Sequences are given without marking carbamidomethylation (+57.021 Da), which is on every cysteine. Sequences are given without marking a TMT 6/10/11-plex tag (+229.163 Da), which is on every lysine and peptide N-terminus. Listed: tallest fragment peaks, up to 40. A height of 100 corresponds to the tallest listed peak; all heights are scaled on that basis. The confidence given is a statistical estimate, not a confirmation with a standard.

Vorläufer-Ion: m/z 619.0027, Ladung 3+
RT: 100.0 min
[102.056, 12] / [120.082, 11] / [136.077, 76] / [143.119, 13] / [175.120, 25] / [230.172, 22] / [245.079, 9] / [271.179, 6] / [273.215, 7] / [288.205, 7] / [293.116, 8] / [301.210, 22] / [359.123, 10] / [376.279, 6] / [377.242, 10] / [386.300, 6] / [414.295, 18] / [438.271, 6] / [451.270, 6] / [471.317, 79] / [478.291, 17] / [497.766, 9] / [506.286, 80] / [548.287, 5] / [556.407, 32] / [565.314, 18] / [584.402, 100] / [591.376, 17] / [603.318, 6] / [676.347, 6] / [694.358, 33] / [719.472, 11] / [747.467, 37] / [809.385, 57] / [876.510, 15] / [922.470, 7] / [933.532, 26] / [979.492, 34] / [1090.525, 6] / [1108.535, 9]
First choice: AIGLYEGIDENYLR [0.99]
Calculated monoisotopic mass: 1853.9726 Da; Error: +7.4 ppm; Bond coverage: 13 of 13; Protein: Tryptophanase (tnaA, Q24Q61); Organism: Desulfitobacterium hafniense; Termini: one end was not made by the enzyme; Order not shown by the fragments: none
Labelled peaks:
imm. E: 102.056
imm. Y: 136.077
y1: 175.120
cleaved tag: 230.172
int DE: 245.079
y2-NH3: 271.179
a1: 273.215
y2: 288.205
int YE: 293.116
b1: 301.210
int DEN: 359.123
a2: 386.300
b2: 414.295
y3: 451.270
b3: 471.317
y4-NH3: 548.287
a4: 556.407
y4: 565.314
b4: 584.402
y5-H2O: 676.347
y5: 694.358
a5: 719.472
b5: 747.467
y6: 809.385
b6: 876.510
y7: 922.470
b7: 933.532
y8: 979.492
y9-H2O: 1090.525
y9: 1108.535

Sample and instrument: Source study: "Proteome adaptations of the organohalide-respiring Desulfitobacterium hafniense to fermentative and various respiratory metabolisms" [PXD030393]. Taxonomy: Desulfitobacterium hafniense DCB-2. Digest: trypsin. Tandem mass spectra were obtained on Orbitrap Fusion Lumos by means of HCD fragmentation.